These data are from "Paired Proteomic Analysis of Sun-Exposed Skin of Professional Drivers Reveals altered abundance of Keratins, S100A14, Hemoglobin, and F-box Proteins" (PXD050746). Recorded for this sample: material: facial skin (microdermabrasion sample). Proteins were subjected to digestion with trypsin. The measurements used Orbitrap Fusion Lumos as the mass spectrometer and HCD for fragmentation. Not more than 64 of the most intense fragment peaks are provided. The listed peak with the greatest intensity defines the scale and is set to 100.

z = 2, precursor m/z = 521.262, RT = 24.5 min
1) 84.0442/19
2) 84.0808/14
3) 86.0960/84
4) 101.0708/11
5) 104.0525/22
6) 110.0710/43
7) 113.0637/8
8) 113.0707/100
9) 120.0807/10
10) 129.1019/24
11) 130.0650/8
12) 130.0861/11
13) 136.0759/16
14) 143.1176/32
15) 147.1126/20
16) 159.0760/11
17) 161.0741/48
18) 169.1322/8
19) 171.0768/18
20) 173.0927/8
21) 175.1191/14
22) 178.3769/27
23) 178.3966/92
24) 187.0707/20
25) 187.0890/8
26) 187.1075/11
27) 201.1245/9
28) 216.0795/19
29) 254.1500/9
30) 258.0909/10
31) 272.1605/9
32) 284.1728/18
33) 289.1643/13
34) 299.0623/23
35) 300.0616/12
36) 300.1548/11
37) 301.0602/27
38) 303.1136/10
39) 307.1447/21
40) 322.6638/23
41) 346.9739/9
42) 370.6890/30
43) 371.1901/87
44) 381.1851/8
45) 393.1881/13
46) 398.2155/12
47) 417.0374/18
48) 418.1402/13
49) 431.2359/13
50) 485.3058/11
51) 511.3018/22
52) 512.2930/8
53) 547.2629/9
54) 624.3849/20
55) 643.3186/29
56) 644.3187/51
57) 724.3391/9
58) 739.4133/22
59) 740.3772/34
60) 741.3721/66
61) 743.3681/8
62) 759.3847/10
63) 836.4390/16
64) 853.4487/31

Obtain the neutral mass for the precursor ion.
A neutral mass of 1040.509 Da follows from (m/z − 1.00728) × 2.

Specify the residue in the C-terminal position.
Lysine, written K.

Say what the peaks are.
86.0960 immonium L/I | 161.0741 a1 | 110.0710 immonium H | 853.4487 y7 | 129.1019 y1-18 | 739.4133 y6 | 104.0525 immonium M | 511.3018 y4 | 147.1126 y1 | 624.3849 y5 | 284.1728 y2 | 84.0808 immonium K-17 | 418.1402 b3 | 398.2155 y3 | 130.0861 y1-17 | 303.1136 b2 | 381.1851 y3-17

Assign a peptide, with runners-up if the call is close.
(+57.02)-MNDILNHK
Match confidence: strong

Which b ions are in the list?
b2 and b3.

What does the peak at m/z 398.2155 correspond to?
m/z 398.2155 is labelled y3, which refers to the last 3 residues (NHK), charge 1+.

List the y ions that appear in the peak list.
y1, y2, y3, y4, y5, y6 and y7.

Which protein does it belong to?
Bleomycin hydrolase (BLMH, Q13867), residues 177 to 184.